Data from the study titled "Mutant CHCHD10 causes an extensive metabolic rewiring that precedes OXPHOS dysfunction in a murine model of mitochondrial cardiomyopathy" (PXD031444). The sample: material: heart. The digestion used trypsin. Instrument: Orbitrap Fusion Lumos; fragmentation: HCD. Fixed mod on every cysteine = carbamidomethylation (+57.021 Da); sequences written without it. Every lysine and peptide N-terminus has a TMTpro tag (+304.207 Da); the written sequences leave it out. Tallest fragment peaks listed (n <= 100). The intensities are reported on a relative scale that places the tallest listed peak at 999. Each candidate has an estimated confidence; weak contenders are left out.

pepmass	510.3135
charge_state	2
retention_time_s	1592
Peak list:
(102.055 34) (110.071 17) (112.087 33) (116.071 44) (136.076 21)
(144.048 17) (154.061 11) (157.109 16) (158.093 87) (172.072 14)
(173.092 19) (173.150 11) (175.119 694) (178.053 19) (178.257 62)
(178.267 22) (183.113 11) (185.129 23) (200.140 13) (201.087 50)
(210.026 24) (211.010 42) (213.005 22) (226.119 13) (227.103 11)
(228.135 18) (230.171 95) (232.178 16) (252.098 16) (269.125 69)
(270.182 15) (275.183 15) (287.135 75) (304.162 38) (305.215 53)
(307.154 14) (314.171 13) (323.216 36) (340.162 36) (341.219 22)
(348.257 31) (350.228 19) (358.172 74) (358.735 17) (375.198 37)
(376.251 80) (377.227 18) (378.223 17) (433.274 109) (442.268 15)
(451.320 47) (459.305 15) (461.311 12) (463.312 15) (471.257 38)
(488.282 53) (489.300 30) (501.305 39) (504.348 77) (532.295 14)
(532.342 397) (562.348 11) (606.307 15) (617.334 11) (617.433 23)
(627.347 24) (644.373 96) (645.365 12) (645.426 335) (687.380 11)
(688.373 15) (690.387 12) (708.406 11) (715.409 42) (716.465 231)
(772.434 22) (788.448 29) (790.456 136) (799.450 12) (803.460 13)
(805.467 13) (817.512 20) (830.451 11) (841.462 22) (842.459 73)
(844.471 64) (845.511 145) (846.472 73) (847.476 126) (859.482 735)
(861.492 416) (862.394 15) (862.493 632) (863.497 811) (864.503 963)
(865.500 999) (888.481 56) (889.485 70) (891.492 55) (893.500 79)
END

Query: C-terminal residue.
Arginine, i.e. R.

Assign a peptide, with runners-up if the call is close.
  AGVLAER (prob. 99%)

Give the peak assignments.
175.119	y1
532.342	b3
645.426	b4
716.465	b5
845.511	b6
433.274	b2
644.373	y6
158.093	y1-17
376.251	b1
504.348	a3
287.135	y2-17
358.172	y3-17
305.215	whole tag
488.282	y4
501.305	p-18(2+)
304.162	y2
471.257	y4-17
375.198	y3
102.055	immonium E
112.087	immonium R-17
348.257	a1
627.347	y6-17
617.433	a4
341.219	internal-GVLA
817.512	a6
157.109	y1-18
270.182	internal-GVL
314.171	internal-LAE

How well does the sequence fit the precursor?
Calculation gives m/z 510.3121, hence an error of +2.8 ppm.

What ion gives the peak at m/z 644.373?
Assignment for m/z 644.373: y6, i.e. the last 6 residues (GVLAER), charge 1+.